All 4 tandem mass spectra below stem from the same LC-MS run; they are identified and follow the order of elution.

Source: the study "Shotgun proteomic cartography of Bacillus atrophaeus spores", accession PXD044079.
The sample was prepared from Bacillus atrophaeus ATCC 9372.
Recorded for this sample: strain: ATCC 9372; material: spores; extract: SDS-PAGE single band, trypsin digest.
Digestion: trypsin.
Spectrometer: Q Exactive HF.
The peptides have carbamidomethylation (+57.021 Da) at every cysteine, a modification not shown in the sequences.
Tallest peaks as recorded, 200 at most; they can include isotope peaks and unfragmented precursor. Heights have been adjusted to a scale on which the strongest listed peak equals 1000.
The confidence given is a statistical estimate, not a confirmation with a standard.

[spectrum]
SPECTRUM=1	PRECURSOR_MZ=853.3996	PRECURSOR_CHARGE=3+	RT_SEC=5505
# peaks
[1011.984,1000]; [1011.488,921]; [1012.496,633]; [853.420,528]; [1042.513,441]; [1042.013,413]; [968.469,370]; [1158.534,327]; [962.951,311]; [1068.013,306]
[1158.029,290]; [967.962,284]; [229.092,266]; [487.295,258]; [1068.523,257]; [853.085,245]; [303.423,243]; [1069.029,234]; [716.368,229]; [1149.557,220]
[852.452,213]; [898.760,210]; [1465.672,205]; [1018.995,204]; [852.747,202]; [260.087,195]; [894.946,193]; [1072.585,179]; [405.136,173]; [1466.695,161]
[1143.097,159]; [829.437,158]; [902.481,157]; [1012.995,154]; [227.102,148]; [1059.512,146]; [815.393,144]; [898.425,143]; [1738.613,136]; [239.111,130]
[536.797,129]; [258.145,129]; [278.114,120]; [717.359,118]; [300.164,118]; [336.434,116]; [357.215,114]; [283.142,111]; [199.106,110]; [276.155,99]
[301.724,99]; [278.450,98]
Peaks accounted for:
487.295  y4+
717.359  y6+ +DD
967.962  y16++
1011.488  y17++ +S
1068.013  y18++ +I
1149.557  y19++ +Y
260.087  b3+ +DGS
1059.512  y18-NH3++
405.136  b4-H2O+
968.469  y16++ iso1
1011.984  y17++ iso1
1068.523  y18++ iso1
1069.029  y18++ iso2
Candidate sequences:
1. DGSYISFDENACVIIRDDKSPR as its M+1 isotope - good
Molecular formula: C108H169N31O39S | Measured neutral mass: 2557.177 Da (M+1 peak)

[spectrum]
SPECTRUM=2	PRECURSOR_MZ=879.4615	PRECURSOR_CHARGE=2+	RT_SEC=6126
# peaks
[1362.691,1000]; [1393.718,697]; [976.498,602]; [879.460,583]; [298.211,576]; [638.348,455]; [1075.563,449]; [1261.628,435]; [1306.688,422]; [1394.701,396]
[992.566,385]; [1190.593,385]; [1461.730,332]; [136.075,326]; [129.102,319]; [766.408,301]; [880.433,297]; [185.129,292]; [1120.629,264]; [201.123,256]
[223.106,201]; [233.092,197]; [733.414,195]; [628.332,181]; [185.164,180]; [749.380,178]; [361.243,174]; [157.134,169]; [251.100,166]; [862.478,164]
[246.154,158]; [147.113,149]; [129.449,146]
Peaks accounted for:
147.113  y1+ +K
361.243  y3+ +TI
638.348  y6+ +GGY
766.408  y7+ +Q
992.566  y9+ +LL
1120.629  y10+ +Q
1306.688  y12+ +GE
1393.718  y13+ +S
251.100  b2+ +YS
129.102  y1-H2O+
749.380  y7-NH3+
862.478  y8-NH3+
233.092  b2-H2O+
223.106  a2+
201.123  internal-SI
136.075  Y immonium
Candidate sequences:
1. YSISGEQLLQGGYTIK as its M+1 isotope - firm
Molecular formula: C79H125N19O26 | Measured neutral mass: 1756.908 Da (M+1 peak)

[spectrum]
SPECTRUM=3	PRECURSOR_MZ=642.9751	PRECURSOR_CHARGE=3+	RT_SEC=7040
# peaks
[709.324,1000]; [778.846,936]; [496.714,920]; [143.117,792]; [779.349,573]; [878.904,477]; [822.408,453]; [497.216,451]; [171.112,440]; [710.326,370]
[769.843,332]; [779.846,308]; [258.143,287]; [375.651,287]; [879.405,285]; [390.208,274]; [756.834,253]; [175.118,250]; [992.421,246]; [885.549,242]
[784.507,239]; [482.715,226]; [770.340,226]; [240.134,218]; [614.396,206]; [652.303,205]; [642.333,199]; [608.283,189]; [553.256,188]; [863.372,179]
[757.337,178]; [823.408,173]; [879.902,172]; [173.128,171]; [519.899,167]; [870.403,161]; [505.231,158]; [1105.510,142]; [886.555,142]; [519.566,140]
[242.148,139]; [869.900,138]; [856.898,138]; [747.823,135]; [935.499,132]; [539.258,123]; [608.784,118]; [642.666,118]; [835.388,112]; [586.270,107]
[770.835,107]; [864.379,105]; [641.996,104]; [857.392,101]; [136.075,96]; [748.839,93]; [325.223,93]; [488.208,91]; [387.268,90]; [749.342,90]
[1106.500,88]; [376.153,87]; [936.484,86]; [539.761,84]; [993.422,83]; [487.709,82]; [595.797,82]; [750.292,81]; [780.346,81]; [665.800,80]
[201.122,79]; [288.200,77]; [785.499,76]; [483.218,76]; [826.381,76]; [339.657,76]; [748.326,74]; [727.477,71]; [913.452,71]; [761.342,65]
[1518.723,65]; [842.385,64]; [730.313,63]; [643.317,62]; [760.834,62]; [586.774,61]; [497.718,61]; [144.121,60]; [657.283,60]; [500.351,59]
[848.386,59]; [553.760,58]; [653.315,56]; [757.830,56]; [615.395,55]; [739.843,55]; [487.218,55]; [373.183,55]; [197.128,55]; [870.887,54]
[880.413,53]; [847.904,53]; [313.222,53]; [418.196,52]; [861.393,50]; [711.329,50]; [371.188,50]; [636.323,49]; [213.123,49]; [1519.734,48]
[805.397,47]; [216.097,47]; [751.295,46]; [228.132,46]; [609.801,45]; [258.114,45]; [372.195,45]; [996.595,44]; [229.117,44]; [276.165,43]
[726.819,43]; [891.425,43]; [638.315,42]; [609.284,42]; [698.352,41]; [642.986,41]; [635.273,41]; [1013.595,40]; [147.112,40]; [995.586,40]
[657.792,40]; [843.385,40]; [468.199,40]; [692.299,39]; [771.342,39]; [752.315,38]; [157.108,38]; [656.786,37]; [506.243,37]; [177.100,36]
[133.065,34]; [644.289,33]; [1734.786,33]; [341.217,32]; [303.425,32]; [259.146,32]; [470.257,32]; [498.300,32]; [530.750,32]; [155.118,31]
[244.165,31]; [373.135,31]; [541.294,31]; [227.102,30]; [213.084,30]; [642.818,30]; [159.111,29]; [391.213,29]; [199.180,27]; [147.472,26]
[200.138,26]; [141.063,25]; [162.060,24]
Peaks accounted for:
175.118  y1+ +R
276.165  y2+ +T
390.208  y3+ +N
505.231  y4+ +D
652.303  y5+ +F
709.324  y6+ +G
822.408  y7+ +I
935.499  y8+ +I
665.800  y11++ +D(ca)LE
730.313  y12++ +E
778.846  y13++ +P
835.388  y14++ +I
878.904  y15++ +S
586.270  y15+++
171.112  b2+ +GL
258.143  b3+ +S
750.292  b7+
863.372  b8+ +L
992.421  b9+ +E
1105.510  b10+ +I
157.108  y1-H2O+
372.195  y3-H2O+
373.183  y3-NH3+
488.208  y4-NH3+
635.273  y5-NH3+
692.299  y6-NH3+
657.283  y11-NH3++
769.843  y13-H2O++
826.381  y14-H2O++
869.900  y15-H2O++
240.134  b3-H2O+
1734.786  b16-H2O+
143.117  a2+
173.128  internal-LS-CO
201.122  internal-LS
216.097  internal-NT
227.102  internal-PE
144.121  a2+ iso1
259.146  b3+ iso1
391.213  y3+ iso1
710.326  y6+ iso1
711.329  y6+ iso2
751.295  b7+ iso1
770.340  y13-H2O++ iso1
770.835  y13-H2O++ iso2
771.342  y13-H2O++ iso3
779.349  y13++ iso1
779.846  y13++ iso2
780.346  y13++ iso3
823.408  y7+ iso1
864.379  b8+ iso1
870.403  y15-H2O++ iso1
879.405  y15++ iso1
879.902  y15++ iso2
993.422  b9+ iso1
Candidate sequences:
1. GLSIPEDLEIIGFDNTR and a calcium ion in place of two protons (+37.947 Da), position not fixed by the fragments - good
Measured neutral mass: 1925.903 Da

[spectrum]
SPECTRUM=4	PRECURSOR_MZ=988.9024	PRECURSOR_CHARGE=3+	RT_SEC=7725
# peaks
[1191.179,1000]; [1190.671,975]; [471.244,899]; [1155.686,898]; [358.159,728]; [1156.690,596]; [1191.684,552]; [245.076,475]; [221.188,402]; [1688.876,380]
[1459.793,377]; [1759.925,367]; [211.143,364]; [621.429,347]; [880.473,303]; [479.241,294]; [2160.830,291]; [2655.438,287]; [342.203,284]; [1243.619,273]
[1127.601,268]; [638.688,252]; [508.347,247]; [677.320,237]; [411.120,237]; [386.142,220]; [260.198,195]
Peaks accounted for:
260.198  y2+ +LK
1459.793  y14+
1688.876  y16+ +TQ
1759.925  y17+ +A
880.473  y17++
1190.671  y23++
342.203  b3+ +LID
471.244  b4+ +E
358.159  internal-IDE
508.347  internal-PIIAL
621.429  internal-PIIALL
1191.179  y23++ iso1
1191.684  y23++ iso2
Candidate sequences:
1. LIDEIPIIALLATQAEGTTIIKDAAELK as its M+1 isotope - good
Molecular formula: C134H231N31O43 | Measured neutral mass: 2963.685 Da (M+1 peak)